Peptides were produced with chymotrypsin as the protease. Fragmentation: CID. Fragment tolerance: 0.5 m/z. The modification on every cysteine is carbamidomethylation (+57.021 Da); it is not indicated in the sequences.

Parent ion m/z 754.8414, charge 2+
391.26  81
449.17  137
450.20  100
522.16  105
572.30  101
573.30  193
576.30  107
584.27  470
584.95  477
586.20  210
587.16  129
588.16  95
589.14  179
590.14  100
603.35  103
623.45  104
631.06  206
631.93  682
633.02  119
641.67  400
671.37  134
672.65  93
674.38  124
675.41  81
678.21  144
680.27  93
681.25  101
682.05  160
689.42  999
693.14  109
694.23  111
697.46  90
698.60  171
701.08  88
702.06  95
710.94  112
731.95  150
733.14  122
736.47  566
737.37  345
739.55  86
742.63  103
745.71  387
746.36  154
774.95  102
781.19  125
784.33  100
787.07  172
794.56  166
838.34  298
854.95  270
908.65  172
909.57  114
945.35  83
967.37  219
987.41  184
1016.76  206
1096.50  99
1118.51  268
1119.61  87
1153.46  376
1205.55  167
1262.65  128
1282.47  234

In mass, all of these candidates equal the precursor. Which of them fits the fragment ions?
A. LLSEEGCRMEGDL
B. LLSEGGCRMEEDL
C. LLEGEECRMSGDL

Choose C, LLEGEECRMSGDL.

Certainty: 99%
Annotated peaks: b12(2+) or y12-H2O(2+) at 689.42, b11(2+) at 631.93, y11(2+) at 641.67, precursor-H2O(2+) at 745.71, y10 at 1153.46, y7 at 838.34, b9 at 1118.51, y11 at 1282.47, y8 at 967.37, b8 at 987.41, b10 at 1205.55, y6 at 678.21, b6 at 671.37, b11 at 1262.65, y5 at 522.16, y9 at 1096.50, b9 13C at 1119.61, y4 at 391.26